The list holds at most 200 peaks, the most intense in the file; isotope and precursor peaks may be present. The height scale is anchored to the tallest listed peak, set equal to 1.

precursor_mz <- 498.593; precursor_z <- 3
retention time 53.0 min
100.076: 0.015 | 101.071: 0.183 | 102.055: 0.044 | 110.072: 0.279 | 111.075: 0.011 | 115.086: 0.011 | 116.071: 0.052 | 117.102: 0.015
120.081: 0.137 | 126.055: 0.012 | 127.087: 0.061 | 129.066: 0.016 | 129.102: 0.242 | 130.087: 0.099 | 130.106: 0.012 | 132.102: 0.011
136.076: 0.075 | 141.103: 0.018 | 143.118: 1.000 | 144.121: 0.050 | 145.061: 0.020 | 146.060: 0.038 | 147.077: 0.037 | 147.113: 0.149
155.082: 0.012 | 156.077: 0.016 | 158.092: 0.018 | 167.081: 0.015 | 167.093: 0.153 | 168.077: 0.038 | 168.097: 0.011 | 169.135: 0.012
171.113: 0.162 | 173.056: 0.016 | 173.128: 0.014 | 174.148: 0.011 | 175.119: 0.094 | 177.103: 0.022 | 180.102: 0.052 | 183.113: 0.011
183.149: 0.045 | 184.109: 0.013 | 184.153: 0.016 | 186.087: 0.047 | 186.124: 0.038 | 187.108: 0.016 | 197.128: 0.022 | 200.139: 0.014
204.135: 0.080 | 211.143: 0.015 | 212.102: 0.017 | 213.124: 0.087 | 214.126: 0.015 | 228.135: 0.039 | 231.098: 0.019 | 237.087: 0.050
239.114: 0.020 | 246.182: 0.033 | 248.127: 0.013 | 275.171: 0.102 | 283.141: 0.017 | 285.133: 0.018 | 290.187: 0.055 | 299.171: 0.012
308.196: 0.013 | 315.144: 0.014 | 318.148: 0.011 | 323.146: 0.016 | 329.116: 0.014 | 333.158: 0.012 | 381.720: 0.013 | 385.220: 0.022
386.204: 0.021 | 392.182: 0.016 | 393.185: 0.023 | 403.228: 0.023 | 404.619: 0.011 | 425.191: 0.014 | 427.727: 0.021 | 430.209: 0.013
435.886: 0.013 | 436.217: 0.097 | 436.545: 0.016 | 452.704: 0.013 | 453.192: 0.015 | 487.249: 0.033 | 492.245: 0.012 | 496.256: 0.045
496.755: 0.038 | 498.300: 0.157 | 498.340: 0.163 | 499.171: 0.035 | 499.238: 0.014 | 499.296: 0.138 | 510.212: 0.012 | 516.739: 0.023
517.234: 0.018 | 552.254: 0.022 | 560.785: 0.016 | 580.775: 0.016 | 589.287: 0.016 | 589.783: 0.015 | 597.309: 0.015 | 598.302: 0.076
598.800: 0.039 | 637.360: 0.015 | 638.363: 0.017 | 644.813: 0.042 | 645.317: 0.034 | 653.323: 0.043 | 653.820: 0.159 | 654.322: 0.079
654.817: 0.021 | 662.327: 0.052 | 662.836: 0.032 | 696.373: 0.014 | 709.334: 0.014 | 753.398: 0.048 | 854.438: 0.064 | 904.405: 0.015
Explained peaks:
147.113,y1
204.135,y2
275.171,y3
403.228,y4
597.309,y5
696.373,y6
753.398,y7
854.438,y8
427.727,y8++
496.256,y9++
598.302,y11++
662.327,y12++
171.113,b2
299.171,b3
129.102,y1-H2O
130.087,y1-NH3
186.124,y2-H2O
187.108,y2-NH3
385.220,y4-H2O
386.204,y4-NH3
487.249,y9-H2O++
560.785,y10-H2O++
589.287,y11-H2O++
653.323,y12-H2O++
653.820,y12-NH3++
143.118,a2
129.066,int AG
158.092,int QG-CO
186.087,int QG
200.139,int VQ-CO
228.135,int VQ
239.114,int HT
285.133,int FH
323.146,int H(cam)Q
333.158,int QGF
101.071,imm Q
110.072,imm H
120.081,imm F
111.075,imm H isotope
130.106,y1-H2O isotope
144.121,a2 isotope
496.755,y9++ isotope
598.800,y11++ isotope
654.322,y12-NH3++ isotope
Rank 1: AVQGFHTGVH(cam)QAGK
Reliability: very likely
Modifications: carbamidomethylation on H10
Explained intensity: 60%
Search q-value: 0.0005
Residues whose order the peaks leave open: A1-V2, G4-F5

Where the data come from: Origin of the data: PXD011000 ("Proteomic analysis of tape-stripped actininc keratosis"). The sample comes from Homo sapiens. Conditions of this sample: material: skin stratum corneum (tape strip); clinical group: normal skin. Digestion was done with trypsin. MS instrument: Q Exactive | fragmentation: HCD.